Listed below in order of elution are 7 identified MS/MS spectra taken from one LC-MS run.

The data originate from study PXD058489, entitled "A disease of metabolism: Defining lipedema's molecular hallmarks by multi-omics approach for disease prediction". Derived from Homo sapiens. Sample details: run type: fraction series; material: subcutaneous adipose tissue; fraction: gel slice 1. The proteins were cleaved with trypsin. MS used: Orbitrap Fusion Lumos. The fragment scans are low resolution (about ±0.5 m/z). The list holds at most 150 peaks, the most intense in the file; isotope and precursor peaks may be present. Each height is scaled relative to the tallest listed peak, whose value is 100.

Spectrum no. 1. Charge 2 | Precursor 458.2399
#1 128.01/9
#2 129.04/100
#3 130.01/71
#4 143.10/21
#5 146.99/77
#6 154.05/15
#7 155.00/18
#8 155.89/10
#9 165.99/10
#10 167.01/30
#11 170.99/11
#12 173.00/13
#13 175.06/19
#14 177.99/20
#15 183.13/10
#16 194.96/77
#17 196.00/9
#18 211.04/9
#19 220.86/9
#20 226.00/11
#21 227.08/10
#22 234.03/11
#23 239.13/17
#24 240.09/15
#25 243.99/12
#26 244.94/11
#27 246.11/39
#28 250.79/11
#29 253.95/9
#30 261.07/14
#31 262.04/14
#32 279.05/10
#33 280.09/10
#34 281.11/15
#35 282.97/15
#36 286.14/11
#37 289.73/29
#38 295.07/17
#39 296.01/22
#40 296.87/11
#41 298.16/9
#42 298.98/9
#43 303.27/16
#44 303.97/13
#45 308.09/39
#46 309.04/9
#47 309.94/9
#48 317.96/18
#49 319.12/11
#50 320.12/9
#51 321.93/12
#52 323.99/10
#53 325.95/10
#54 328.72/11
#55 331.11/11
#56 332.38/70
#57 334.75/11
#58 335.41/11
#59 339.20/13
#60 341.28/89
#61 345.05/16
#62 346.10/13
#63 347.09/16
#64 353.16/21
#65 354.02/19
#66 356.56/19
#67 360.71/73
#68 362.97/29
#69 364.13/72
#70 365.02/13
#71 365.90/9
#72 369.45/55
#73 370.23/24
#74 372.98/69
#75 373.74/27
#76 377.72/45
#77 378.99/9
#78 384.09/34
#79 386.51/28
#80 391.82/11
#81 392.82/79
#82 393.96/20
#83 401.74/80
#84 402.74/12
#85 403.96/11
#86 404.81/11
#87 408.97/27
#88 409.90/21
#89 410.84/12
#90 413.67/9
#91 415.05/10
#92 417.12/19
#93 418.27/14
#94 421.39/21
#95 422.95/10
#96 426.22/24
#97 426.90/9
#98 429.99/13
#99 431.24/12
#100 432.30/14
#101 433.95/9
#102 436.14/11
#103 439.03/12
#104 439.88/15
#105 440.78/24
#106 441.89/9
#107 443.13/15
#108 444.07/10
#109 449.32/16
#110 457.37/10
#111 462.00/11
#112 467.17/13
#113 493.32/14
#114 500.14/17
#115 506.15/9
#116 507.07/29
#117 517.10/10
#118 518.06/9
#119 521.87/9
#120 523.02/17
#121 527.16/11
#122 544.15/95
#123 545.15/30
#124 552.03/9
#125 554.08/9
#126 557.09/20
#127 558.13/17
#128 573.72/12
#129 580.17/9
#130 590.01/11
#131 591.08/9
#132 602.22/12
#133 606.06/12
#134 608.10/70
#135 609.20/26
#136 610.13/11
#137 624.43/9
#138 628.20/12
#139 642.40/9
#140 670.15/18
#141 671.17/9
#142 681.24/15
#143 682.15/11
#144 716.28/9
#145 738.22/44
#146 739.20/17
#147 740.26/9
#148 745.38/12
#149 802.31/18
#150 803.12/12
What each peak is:
- 146.99: y1 +K
- 246.11: y2 +V
- 507.07: y4 +NM(+15.99)
- 608.10: y5 +T
- 372.98: y6 2+ +H
- 802.31: y7 +G
- 401.74: y7 2+
- 170.99: b2 +IG
- 308.09: b3 +H
- 670.15: b6 +TNM(+15.99)
- 129.04: y1-H2O
- 449.32: p-H2O 2+
- 609.20: y5 M+1
- 671.17: b6 M+1
- 803.12: y7 M+1
Top candidate: IGHTNM(+15.99)VK
Match probability: 0.99

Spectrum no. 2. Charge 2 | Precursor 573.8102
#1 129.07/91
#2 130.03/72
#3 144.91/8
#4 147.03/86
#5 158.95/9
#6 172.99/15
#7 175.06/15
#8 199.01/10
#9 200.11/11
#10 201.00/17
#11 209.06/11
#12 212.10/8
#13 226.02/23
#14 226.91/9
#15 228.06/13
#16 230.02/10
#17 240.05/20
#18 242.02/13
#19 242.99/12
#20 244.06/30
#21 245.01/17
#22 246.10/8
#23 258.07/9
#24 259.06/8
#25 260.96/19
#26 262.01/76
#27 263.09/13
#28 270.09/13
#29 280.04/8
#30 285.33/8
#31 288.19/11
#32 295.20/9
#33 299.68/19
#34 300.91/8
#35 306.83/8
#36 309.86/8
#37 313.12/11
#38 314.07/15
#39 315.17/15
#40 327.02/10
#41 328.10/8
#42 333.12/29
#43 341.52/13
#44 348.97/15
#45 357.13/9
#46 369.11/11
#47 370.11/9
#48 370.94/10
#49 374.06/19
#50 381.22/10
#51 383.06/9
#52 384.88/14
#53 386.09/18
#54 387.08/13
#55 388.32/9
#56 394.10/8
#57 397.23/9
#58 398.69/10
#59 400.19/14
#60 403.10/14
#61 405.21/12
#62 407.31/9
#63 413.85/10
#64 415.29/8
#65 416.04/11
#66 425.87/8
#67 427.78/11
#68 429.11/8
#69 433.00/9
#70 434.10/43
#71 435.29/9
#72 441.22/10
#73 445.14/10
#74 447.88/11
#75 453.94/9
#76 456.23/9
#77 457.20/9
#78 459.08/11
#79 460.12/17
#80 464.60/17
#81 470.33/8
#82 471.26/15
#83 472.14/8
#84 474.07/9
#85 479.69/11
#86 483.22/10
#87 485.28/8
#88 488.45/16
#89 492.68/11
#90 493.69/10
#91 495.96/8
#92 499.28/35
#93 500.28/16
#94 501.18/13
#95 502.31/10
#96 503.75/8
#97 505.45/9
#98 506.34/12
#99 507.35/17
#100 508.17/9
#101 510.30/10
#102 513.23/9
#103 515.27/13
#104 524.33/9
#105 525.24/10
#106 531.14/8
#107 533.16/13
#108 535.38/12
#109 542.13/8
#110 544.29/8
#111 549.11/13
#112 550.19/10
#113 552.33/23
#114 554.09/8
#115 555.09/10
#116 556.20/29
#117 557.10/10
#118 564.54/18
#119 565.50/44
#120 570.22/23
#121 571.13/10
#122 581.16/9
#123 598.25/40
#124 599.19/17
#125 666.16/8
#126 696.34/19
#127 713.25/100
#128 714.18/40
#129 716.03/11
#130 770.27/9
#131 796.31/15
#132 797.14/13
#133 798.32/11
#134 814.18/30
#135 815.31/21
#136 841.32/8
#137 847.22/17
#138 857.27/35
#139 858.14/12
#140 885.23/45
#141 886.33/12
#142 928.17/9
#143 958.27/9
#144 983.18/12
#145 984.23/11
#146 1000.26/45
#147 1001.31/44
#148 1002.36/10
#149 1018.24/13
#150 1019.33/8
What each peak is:
- 147.03: y1 +K
- 262.01: y2 +D
- 333.12: y3 +A
- 434.10: y4 +T
- 549.11: y5 +D
- 495.96: y9 2+
- 258.07: b2 +RT
- 386.09: b3 +Q
- 499.28: b4 +L
- 598.25: b5 +V
- 713.25: b6 +D
- 814.18: b7 +T
- 885.23: b8 +A
- 1000.26: b9 +D
- 244.06: y2-H2O
- 531.14: y5-H2O
- 240.05: b2-H2O
- 369.11: b3-NH3
- 796.31: b7-H2O
- 230.02: a2
- 129.07: a1 or y1-H2O
- 565.50: p-NH3 2+
- 435.29: y4 M+1
- 599.19: b5 M+1
- 714.18: b6 M+1
- 886.33: b8 M+1
Top candidate: RTQLVDTADK
Match probability: 0.99

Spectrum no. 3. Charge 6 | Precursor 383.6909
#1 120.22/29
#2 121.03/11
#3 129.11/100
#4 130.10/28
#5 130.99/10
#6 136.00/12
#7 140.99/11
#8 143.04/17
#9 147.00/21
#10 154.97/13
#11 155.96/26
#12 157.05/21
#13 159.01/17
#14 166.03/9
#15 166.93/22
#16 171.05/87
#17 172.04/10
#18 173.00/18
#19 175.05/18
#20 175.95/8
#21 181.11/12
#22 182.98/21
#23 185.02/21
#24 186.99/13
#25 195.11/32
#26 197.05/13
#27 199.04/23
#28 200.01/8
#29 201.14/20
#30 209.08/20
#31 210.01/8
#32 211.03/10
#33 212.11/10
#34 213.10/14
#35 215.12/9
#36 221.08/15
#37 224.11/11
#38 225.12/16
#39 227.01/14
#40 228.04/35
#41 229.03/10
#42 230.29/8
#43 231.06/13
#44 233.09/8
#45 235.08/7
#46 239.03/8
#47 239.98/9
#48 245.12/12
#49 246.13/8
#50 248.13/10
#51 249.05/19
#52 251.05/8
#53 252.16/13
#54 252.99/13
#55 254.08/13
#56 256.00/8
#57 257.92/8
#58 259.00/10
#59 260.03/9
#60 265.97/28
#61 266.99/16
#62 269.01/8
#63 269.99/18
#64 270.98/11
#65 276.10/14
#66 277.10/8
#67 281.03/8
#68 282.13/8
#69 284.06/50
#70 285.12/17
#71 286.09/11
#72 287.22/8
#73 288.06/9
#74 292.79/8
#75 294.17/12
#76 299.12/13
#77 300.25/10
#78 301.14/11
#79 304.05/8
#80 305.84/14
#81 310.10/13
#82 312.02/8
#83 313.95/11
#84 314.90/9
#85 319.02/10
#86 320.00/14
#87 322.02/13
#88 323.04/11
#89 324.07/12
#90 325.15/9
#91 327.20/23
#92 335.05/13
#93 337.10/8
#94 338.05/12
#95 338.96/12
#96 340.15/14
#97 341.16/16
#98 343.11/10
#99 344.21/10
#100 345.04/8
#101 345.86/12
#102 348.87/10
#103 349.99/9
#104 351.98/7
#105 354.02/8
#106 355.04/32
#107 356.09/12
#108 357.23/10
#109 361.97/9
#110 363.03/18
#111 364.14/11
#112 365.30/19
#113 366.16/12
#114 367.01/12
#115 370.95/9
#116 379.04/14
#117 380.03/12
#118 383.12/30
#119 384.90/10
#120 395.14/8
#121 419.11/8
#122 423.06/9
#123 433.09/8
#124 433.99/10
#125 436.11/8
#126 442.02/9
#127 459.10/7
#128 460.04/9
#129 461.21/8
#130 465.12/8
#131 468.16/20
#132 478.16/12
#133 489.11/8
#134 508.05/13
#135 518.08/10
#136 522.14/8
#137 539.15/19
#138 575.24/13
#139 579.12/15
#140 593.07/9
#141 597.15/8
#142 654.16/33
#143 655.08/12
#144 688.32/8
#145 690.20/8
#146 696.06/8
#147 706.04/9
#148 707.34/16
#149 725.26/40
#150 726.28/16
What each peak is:
- 147.00: y1 +K
- 284.06: y2 +H
- 341.16: y3 +G
- 171.05: y3 2+
- 478.16: y4 +H
- 276.10: b2 +FK
- 195.11: b3 2+ +L
- 129.11: y1-H2O
- 688.32: y6-H2O
Top candidate: FKLDDDLEHQGGHVLDHGHK
Match probability: 0.90

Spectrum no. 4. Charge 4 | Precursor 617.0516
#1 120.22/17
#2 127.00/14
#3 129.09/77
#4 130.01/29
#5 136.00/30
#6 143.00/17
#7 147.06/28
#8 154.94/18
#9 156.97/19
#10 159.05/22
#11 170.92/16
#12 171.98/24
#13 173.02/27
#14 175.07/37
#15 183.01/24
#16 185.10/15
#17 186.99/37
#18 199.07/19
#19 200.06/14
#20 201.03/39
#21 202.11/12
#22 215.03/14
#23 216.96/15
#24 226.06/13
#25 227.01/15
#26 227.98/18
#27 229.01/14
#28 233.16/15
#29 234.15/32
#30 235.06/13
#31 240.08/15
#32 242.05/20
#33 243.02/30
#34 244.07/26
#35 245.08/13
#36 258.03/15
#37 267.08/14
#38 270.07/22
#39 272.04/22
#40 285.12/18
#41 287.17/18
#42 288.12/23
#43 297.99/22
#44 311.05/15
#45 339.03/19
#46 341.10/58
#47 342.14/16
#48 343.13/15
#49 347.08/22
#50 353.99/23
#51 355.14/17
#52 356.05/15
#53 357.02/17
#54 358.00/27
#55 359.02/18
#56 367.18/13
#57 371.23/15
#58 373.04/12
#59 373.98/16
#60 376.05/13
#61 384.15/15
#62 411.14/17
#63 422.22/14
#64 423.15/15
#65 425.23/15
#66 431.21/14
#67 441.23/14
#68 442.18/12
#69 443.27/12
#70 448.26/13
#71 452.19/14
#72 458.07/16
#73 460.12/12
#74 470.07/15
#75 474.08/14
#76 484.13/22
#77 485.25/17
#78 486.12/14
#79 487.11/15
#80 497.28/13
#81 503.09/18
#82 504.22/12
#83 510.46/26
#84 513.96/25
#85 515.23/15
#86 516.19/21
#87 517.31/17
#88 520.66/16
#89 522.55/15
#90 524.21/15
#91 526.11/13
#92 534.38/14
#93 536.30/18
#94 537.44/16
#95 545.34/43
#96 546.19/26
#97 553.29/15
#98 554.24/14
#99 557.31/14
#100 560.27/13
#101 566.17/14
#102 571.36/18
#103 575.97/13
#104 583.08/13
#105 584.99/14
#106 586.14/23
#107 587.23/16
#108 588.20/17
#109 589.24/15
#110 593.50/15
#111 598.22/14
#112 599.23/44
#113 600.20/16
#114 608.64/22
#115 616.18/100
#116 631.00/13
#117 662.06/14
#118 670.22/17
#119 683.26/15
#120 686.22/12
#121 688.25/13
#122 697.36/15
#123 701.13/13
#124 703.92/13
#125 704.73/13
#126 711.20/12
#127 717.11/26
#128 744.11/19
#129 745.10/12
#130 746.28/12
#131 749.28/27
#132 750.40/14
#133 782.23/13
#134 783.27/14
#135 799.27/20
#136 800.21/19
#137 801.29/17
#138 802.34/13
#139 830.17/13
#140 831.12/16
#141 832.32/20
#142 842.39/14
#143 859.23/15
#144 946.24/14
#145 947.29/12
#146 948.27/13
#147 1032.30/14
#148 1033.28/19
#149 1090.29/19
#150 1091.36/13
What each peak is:
- 147.06: y1 +K
- 234.15: y2 +S
- 347.08: y3 +I
- 484.13: y4 +H
- 599.23: y5 +D
- 670.22: y6 +A
- 799.27: y7 +E
- 1033.28: y9 +SM(+15.99)
- 557.31: b4
- 717.11: b13 2+
- 129.09: y1-H2O
- 288.12: a2
- 159.05: Imm-W
- 600.20: y5 M+1
Top candidate: EWIKPIM(+15.99)FSGGIGSM(+15.99)EADHISK
Match probability: 0.99

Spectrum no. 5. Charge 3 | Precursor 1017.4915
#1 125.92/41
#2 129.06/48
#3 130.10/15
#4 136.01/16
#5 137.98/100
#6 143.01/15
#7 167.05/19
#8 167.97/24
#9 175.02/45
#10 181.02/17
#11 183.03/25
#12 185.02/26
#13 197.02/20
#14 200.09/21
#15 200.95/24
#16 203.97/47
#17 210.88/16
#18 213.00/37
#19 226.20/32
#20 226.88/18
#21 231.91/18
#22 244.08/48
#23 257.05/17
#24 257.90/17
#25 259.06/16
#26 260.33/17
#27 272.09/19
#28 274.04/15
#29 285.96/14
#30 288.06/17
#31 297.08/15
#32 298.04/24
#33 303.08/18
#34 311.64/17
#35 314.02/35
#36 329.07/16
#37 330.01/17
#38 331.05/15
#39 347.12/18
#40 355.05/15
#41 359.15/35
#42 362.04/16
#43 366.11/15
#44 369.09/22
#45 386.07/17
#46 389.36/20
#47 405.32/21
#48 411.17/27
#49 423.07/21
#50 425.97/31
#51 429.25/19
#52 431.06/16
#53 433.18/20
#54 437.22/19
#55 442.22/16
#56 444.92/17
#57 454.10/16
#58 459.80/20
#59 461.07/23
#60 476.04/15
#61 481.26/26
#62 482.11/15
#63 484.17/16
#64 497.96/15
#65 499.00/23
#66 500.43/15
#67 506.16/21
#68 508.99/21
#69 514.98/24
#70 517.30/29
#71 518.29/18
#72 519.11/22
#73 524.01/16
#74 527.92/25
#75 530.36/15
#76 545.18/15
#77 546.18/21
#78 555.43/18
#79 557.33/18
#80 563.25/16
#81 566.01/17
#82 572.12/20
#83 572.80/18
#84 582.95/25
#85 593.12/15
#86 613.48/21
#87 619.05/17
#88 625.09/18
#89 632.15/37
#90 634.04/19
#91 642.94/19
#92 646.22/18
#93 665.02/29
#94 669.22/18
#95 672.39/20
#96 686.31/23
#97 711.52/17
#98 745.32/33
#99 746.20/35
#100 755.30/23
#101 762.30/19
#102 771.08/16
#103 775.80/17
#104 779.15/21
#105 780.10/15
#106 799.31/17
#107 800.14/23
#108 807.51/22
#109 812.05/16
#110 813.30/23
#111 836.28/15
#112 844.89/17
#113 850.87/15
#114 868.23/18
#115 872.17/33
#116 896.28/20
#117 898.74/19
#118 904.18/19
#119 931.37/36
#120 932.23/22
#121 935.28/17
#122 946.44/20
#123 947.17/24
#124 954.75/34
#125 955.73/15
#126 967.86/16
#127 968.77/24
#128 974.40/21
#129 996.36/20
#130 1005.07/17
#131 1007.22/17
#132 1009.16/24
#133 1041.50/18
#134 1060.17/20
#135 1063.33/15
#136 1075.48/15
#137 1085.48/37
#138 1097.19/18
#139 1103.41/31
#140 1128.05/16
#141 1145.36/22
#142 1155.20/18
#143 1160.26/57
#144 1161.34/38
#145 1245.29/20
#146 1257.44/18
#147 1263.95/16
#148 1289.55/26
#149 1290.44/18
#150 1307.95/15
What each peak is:
- 175.02: y1 +R
- 303.08: y2 +K
- 545.18: y4 +IE
- 632.15: y5 +S
- 745.32: y6 +L
- 931.37: y8 +AD
- 1103.41: y10 +GD
- 1160.26: y11 +G
- 1289.55: y12 +E
- 799.31: b7
- 1145.36: b10 +FAQ
- 974.40: b18 2+
- 369.09: b3-H2O
- 669.22: b6-NH3
- 359.15: a3
- 932.23: y8 M+1
- 1161.34: y11 M+1
- 1290.44: y12 M+1
Top candidate: KEELGELFAQVPSM(+15.99)GEEGGDADLSIEKR
Match probability: 0.99

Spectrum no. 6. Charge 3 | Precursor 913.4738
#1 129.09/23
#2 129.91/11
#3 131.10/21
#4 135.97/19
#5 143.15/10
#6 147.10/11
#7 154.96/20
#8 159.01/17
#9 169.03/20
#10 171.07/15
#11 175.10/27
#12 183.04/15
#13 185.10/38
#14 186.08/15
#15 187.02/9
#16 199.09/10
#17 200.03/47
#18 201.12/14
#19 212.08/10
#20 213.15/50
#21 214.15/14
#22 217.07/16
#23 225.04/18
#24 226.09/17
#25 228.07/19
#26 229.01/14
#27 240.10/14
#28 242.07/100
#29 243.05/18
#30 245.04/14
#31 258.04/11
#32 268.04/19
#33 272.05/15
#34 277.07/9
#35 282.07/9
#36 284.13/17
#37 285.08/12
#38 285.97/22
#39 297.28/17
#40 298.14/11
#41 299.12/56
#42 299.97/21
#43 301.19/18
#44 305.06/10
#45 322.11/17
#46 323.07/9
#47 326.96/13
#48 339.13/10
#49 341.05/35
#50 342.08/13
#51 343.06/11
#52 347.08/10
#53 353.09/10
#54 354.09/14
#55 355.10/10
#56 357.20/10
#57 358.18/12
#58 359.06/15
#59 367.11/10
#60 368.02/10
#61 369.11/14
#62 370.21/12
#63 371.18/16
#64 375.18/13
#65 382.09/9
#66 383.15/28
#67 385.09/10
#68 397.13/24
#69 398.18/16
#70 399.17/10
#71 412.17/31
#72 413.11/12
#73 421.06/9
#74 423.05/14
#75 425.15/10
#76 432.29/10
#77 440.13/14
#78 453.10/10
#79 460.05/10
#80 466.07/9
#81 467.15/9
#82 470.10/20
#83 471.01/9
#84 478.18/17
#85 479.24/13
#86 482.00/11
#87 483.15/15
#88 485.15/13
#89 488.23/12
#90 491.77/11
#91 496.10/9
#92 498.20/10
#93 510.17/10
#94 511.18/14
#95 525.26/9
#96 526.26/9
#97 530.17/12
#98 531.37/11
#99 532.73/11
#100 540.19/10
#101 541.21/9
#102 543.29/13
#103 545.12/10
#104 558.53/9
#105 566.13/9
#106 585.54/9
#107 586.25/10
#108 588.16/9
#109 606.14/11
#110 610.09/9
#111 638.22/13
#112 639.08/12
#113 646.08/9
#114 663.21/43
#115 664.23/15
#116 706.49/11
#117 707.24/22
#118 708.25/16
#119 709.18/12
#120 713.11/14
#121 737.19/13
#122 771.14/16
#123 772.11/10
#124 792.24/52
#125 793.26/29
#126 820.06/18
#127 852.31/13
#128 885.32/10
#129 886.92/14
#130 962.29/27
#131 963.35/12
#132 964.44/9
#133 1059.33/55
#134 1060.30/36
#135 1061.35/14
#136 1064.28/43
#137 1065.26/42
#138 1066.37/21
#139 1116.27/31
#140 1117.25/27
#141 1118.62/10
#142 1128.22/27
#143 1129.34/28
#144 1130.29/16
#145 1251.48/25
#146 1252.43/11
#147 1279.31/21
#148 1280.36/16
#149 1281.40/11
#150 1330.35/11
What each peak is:
- 175.10: y1 +R
- 322.11: y2 +F
- 478.18: y3 +R
- 663.21: y5 +GQ
- 1128.22: y18 2+
- 371.18: b3 +NQQ
- 135.97: Imm-Y
- 664.23: y5 M+1
Top candidate: NQQILLHTDFLYYLTPDGQRFR
Match probability: 0.90

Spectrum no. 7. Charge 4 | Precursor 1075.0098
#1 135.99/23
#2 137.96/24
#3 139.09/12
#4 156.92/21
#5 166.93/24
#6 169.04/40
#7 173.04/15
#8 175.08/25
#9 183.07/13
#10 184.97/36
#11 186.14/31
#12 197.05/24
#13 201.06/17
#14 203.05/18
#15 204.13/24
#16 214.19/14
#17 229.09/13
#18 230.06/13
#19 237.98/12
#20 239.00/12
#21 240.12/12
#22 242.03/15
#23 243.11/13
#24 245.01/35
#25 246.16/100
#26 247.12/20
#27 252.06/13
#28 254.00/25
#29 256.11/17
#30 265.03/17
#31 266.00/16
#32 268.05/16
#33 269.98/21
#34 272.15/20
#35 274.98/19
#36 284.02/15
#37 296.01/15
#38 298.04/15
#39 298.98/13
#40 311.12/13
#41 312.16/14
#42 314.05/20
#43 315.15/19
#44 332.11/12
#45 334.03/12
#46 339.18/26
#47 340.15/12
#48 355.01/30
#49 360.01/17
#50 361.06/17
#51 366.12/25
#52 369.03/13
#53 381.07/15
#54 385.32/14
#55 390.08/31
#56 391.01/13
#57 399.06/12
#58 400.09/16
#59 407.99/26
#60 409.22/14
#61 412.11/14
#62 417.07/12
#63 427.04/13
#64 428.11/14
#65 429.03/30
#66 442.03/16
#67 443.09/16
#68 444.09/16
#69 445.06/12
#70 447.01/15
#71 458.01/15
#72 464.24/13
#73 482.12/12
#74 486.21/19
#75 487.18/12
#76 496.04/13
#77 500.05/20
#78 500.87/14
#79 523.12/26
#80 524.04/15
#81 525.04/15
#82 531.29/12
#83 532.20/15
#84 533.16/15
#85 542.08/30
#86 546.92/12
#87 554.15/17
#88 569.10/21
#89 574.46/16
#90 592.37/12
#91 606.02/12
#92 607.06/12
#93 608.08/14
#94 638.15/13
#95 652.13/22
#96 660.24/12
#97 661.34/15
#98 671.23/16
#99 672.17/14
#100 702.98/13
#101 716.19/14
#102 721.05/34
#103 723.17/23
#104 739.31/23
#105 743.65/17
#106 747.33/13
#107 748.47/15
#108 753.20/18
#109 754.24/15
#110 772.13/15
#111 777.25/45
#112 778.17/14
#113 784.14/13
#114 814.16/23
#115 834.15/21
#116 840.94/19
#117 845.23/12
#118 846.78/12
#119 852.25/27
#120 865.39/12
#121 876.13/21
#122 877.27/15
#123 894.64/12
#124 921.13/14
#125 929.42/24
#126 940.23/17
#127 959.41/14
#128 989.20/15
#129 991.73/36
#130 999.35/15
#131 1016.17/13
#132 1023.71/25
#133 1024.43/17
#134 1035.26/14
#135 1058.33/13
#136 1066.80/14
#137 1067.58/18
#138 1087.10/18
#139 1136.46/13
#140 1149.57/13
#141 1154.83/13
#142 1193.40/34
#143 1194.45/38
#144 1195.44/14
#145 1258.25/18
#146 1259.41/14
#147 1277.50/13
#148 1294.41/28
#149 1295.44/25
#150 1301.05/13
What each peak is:
- 175.08: y1 +R
- 246.16: y2 +A
- 407.99: b3 +EYD
- 652.13: b5 +ED
- 739.31: b6 +S
- 852.25: b7 +L
- 390.08: b3-H2O
- 265.03: a2
- 1149.57: b10 or y33 3+
- 135.99: Imm-Y
Top candidate: EYDEDSLIPSSPATETSDNISPVASPVHTGFLVSFM(+15.99)VDAR
Match probability: 0.90